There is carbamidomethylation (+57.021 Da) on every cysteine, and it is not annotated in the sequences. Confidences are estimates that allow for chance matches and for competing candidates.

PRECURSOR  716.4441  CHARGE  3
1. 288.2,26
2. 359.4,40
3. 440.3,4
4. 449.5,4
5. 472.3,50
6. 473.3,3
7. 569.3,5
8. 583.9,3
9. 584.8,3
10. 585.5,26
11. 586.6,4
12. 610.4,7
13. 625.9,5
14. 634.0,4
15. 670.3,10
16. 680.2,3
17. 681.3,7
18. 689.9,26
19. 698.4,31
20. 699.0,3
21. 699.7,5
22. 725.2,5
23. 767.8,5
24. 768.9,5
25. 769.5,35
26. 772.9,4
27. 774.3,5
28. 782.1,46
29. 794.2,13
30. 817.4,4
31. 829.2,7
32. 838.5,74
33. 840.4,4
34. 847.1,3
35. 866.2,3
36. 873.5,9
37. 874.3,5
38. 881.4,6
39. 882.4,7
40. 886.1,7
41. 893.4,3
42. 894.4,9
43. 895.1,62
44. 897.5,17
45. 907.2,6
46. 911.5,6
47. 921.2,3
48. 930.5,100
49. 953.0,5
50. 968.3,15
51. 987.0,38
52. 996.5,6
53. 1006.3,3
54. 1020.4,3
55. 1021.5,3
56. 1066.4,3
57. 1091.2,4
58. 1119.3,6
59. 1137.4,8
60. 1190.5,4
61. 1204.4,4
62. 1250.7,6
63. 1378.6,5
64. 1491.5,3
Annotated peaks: {"288.2": "y2", "359.4": "y3", "472.3": "y4", "585.5": "y5", "698.4": "y6", "897.5": "y8", "449.5": "y8 2+", "847.1": "y16 2+", "911.5": "y17 2+", "968.3": "y18 2+", "1066.4": "b10", "1137.4": "b11", "569.3": "b11 2+", "1250.7": "b12", "625.9": "b12 2+", "782.1": "b15 2+", "838.5": "b16 2+", "895.1": "b17 2+", "930.5": "b18 2+", "987.0": "b19 2+", "689.9": "y13 2+ or b13 2+", "769.5": "y7 or b7", "473.3": "y4 M+1", "586.6": "y5 M+1"}
Potential peptides: {"VLLEEGKPSLALQAILLAIR": 0.99}
Elemental formula: C99H175N25O27 | Error: +0.7 ppm | Protein: Os02g0158600 protein (Os02g0158600, B9F2V2) | Position in protein: 44-63 | Neutral mass: 2146.310 Da | Order not shown by the fragments: V1-L2, E5-L10, Q13-A14

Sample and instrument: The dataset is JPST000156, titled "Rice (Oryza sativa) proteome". The sample originates from Oryza sativa. The sample: material: undifferentiated cultured cells; extract: tryptic digest; fraction: IEF fraction 4. The sample was digested using trypsin. What were the spectra measured on? LTQ Orbitrap. MS2 resolution: low (0.5 m/z tolerance).